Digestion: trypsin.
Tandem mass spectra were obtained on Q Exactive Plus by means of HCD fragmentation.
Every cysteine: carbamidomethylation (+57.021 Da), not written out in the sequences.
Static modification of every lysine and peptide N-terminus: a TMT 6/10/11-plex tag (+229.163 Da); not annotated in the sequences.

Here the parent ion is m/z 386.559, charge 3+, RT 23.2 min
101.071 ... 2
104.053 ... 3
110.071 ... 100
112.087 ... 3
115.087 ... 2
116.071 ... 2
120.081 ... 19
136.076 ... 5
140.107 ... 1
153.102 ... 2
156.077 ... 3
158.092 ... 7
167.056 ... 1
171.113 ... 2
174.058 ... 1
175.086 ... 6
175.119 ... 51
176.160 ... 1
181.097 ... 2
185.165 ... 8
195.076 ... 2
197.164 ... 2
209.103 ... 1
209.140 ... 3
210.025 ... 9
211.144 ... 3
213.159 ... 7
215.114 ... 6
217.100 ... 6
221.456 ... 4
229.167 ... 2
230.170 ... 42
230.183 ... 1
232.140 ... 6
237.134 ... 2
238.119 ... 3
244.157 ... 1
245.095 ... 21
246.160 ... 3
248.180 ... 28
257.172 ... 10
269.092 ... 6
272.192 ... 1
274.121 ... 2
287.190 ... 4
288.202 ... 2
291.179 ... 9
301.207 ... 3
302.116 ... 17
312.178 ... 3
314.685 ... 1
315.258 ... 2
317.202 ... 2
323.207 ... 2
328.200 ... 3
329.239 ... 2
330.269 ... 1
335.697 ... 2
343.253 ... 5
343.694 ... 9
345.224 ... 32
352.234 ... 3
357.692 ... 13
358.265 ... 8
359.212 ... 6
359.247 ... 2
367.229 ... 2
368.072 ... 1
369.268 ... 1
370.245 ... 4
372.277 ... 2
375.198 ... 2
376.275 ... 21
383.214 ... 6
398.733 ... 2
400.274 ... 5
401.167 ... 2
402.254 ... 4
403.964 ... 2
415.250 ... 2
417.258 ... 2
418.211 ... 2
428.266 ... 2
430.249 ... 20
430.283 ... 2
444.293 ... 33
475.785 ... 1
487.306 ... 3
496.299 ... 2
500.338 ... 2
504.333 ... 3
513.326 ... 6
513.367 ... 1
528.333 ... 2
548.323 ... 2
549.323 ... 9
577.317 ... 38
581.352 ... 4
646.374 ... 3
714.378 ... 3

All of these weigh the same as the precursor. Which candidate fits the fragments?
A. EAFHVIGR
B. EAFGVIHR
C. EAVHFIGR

EAFHVIGR, choice A. The b and y ion matches total 11 for A, 7 for B and 5 for C.

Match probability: 99%
Annotation: [(110.071, "imm. H"), (112.087, "imm. R-NH3"), (120.081, "imm. F"), (158.092, "y1-NH3"), (171.113, "internal IG"), (175.119, "y1"), (185.165, "internal VI-CO"), (209.140, "internal HV-CO"), (213.159, "internal VI"), (215.114, "y2-NH3"), (230.170, "tag ion"), (232.140, "y2"), (237.134, "internal HV"), (291.179, "y5(2+)"), (328.200, "y3-NH3"), (345.224, "y3"), (357.692, "b4(2+)"), (359.212, "b1"), (402.254, "a2"), (430.249, "b2"), (444.293, "y4"), (549.323, "a3"), (577.317, "b3"), (581.352, "y5"), (714.378, "b4")]